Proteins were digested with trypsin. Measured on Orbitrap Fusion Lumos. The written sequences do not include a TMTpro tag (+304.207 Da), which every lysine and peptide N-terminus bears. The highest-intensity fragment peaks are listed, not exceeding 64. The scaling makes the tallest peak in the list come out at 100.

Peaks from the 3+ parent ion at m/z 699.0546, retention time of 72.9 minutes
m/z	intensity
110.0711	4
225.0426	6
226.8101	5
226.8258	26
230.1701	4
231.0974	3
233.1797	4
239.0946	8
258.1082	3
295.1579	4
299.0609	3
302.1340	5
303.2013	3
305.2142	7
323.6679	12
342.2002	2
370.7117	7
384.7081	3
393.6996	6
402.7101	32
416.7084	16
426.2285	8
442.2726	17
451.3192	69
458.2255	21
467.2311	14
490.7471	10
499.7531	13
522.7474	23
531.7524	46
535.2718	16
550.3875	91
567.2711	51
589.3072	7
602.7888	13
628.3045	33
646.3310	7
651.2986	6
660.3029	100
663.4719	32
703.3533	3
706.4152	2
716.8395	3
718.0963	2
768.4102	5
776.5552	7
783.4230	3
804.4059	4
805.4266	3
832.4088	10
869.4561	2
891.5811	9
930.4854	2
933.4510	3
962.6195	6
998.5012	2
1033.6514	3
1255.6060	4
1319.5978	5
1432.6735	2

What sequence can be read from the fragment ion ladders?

Charge 3+ and m/z 699.0546 put the neutral mass of the precursor at 2094.142 Da.

y ladder (C-terminus first), start = water + proton (19.018):
y1 451.3192: +432.3014 = K(+304.21)
y2 550.3875: +99.0683 = V
y3 663.4719: +113.0844 = L/I
y4 776.5552: +113.0833 = L/I
y5 891.5811: +115.0259 = D
y6 962.6195: +71.0384 = A
y7 1033.6514: +71.0319 = A
The gap from the last y ion to the whole peptide (MH+) is 1061.50, which corresponds to an unread stretch

Reading the b ions from the N-terminus, with a proton (1.007) as the start:
b1 442.2726: +441.2653 = H with the terminal +304.21
b2 589.3072: +147.0346 = M(+15.99)
b3 646.3310: +57.0238 = G
b4 832.4088: +186.0778 = W
b5 933.4510: +101.0422 = T
b? 1319.5978: +386.1468 = an unread stretch
b? 1432.6735: +113.0757 = L/I
Delta (MH+ - H2O - last b): 644.47 = an unread stretch

Joining the ladders at b 933.4510 and y 1033.6514: 129.05 = E

HM[+15.9949]GWTEAADLIVK is the matched peptide, and its calculated mass is 2094.143 Da. These steps cannot tell L from I.

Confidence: 99%
Fragment ions:
- 110.0711: imm. H
- 231.0974: int(TE)
- 258.1082: int(AAD)
- 295.1579: b2^2
- 302.1340: int(TEA)
- 305.2142: whole tag
- 323.6679: b3^2
- 342.2002: int(DLI)
- 416.7084: b4^2
- 442.2726: b1
- 451.3192: y1
- 458.2255: b5-H2O^2
- 467.2311: b5^2
- 522.7474: b6-H2O^2
- 531.7524: b6^2
- 550.3875: y2
- 567.2711: b7^2
- 589.3072: b2
- 602.7888: b8^2
- 646.3310: b3
- 651.2986: b9-H2O^2
- 660.3029: b9^2
- 663.4719: y3
- 716.8395: b10^2
- 768.4102: b4-CH4SO
- 776.5552: y4
- 832.4088: b4
- 869.4561: b5-CH4SO
- 891.5811: y5
- 933.4510: b5
- 962.6195: y6
- 998.5012: b6-CH4SO
- 1033.6514: y7
- 1255.6060: b9-CH4SO
- 1319.5978: b9
- 1432.6735: b10